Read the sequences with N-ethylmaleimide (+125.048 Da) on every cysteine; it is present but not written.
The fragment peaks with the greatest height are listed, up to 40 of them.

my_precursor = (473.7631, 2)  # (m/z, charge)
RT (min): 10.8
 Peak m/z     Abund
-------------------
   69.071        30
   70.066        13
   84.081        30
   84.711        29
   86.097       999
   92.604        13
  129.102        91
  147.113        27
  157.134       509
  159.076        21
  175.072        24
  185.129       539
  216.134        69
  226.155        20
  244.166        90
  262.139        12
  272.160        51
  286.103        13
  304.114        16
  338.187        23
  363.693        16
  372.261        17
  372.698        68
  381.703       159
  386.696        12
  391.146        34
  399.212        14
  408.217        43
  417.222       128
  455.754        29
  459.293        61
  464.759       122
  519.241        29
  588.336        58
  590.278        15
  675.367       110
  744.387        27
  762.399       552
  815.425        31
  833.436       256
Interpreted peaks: 70.066: immonium P | 84.081: immonium K-NH3 | 86.097: immonium L/I | 129.102: y1-H2O | 147.113: y1 | 157.134: a2 | 159.076: internal AS | 175.072: internal SS | 185.129: b2 | 216.134: internal SK | 226.155: y2-H2O | 244.166: y2 | 272.160: b3 | 286.103: internal SSE-H2O | 304.114: internal SSE | 338.187: y6²⁺ | 372.261: y3 | 372.698: y7-H2O²⁺ | 381.703: y7²⁺ | 391.146: internal SSES | 408.217: y8-H2O²⁺ | 417.222: y8²⁺ | 459.293: y4 | 464.759: precursor-H2O²⁺ | 588.336: y5 | 675.367: y6 | 744.387: y7-H2O | 762.399: y7 | 815.425: y8-H2O | 833.436: y8
Top candidate: IASSESKPK, probability 99%
Calculated monoisotopic mass: 945.5131 Da | Precursor mass error: -1.5 ppm | Cleavages seen: 8 of 8 | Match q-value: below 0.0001 | Neutral mass: 945.512 Da

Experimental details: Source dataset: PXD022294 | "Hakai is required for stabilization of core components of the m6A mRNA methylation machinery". Taxon: Drosophila melanogaster. Recorded for this sample: strain: S2R+; material: cells; genotype: control knockdown (lacZ dsRNA). For digestion, trypsin was used. Fragmentation: HCD; instrument: Q Exactive Plus.